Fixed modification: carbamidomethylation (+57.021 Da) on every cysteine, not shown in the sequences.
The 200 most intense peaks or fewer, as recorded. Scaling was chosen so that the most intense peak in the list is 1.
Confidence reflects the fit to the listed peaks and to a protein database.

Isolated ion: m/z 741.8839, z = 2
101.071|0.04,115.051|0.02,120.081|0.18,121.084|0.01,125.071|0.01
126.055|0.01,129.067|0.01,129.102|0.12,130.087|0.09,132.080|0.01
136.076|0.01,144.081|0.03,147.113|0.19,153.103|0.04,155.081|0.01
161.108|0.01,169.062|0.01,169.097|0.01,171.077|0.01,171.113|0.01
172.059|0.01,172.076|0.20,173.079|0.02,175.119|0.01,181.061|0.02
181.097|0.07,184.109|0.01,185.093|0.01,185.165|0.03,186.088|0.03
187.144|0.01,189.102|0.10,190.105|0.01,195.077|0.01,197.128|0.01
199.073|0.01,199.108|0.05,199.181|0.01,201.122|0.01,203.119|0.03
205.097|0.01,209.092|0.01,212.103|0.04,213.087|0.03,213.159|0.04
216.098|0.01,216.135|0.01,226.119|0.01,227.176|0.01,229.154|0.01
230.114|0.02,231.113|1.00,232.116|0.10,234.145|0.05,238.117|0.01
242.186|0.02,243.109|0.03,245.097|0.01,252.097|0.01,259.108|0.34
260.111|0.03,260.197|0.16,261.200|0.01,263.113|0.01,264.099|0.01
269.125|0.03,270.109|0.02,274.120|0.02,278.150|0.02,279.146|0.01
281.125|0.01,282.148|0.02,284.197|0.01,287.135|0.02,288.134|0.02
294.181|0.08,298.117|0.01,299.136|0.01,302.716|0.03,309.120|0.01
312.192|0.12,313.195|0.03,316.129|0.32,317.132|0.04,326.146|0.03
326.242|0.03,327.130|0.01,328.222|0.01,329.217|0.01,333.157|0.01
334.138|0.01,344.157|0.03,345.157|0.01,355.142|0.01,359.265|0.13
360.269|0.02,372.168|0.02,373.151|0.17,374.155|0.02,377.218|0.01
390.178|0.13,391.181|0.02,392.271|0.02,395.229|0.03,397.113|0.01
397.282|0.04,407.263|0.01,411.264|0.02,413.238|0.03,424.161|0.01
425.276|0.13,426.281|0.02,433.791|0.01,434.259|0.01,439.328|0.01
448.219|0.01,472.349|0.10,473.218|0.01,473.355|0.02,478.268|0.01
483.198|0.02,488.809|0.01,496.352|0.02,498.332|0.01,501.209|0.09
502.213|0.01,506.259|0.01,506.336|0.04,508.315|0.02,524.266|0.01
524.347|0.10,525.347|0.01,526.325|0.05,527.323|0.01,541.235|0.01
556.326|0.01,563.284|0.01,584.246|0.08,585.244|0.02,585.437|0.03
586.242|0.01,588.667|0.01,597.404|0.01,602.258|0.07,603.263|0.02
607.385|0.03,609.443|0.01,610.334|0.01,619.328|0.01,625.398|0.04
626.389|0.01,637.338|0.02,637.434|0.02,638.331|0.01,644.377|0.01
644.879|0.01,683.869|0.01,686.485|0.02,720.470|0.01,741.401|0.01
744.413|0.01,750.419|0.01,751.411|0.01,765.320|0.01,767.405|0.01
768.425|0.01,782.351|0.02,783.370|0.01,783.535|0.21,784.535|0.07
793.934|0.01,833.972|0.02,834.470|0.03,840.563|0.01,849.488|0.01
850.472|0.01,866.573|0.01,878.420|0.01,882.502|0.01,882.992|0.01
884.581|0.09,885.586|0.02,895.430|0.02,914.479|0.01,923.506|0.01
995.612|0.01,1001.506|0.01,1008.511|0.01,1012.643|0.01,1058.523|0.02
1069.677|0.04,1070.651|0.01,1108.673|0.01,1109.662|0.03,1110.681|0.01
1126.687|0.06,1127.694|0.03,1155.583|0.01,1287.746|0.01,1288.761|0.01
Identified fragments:
- y1, 147.113
- y2, 260.197
- y3, 359.265
- y4, 472.349
- y5, 585.437
- y6, 686.485
- y7, 783.535
- y7^2, 392.271
- y8, 884.581
- y9, 1012.643
- y10, 1069.677
- y11, 1126.687
- y1-H2O, 129.102
- y1-NH3, 130.087
- y2-H2O, 242.186
- y8-H2O, 866.573
- y8-H2O^2, 433.791
- y9-NH3, 995.612
- y10-H2O^2, 526.325
- y11-H2O, 1108.673
- y11-NH3, 1109.662
- b2-H3PO4, 259.108
- b3-H3PO4, 316.129
- b4-H3PO4, 373.151
- b5-H3PO4, 501.209
- b6-H3PO4, 602.258
- int. GG, 115.051
- int. TP-CO, 171.113
- int. TP-H2O, 181.097
- int. IV-CO, 185.165
- int. GQ, 186.088
- int. TP, 199.108
- int. II-CO, 199.181
- int. FG, 205.097
- int. QT-H2O, 212.103
- int. IV, 213.159
- int. II, 227.176
- int. QT, 230.114
- int. GGQ, 243.109
- int. GQT-H2O, 269.125
- int. GQT, 287.135
- int. PTI-H2O, 294.181
- int. PTI, 312.192
- int. IIV, 326.242
- int. TII, 328.222
- int. GGQT, 344.157
- int. FGGQ, 390.178
- int. TPTI, 413.238
- int. PTII, 425.276
- int. IIVL, 439.328
- int. PTIIV, 524.347
- int. PTIIVL, 637.434
- imm. Q, 101.071
- imm. F, 120.081
- imm. F+i, 121.084
- b2-H3PO4+i, 260.111
- y2+i, 261.200
- int. PTI+i, 313.195
- b3-H3PO4+i, 317.132
- int. GGQT+i, 345.157
- y3+i, 360.269
- b4-H3PO4+i, 374.155
- int. FGGQ+i, 391.181
- int. PTII+i, 426.281
- y4+i, 473.355
- b5-H3PO4+i, 502.213
- int. PTIIV+i, 525.347
- b6-H3PO4+i, 603.263
- y7+i, 784.535
- y8+i, 885.586
- y11+i, 1127.694
What it could be: {"[Acetyl]-S[Phospho]FGGQTPTIIVLK": 0.99}
Mods: acetylation on the N-terminus and phosphorylation on S1
Calculated monoisotopic mass: 1481.7531 Da
Mass error: +0.1 ppm
Matched intensity: 58%
Cleavages seen: 11 of 12
Taxon: Neurospora crassa

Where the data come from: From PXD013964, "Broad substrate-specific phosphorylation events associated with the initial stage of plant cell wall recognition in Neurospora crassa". This one is from Neurospora crassa. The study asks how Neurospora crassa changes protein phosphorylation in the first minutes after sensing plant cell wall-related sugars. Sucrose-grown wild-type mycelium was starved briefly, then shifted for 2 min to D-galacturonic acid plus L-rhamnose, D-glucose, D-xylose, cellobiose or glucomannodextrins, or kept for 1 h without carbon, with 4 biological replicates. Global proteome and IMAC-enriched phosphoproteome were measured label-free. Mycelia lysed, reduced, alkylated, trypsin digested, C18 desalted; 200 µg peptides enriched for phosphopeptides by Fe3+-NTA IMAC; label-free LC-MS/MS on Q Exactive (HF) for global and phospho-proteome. Sample conditions: strain: FGSC 2489; genotype: wild type; medium: Vogel's salts, pre-grown on 2% sucrose; treatment: cellobiose; dose: 0.5%; time: 2 minute; extract: IMAC phosphopeptide enrichment. The digesting enzyme was trypsin.